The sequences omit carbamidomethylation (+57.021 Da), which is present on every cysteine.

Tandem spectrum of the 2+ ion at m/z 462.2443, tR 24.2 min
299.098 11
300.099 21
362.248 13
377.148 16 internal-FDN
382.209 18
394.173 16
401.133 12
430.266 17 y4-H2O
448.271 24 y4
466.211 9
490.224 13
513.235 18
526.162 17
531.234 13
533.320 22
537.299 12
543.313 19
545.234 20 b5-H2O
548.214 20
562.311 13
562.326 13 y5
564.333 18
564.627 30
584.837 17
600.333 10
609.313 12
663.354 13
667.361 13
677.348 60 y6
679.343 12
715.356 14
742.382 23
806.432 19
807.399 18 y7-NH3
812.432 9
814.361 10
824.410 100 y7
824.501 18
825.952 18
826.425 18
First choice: VFDNSITK
Assignment confidence: near certain
Mods: none; Elemental formula: C41H66N10O14; Intensity explained: 35%; Bond coverage: 4 of 7; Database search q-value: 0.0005; Observed mass: 922.474 Da

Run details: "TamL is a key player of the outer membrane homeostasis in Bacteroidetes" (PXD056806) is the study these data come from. The sample was taken from Flavobacterium johnsoniae. The protease used was trypsin. Measured on timsTOF Pro.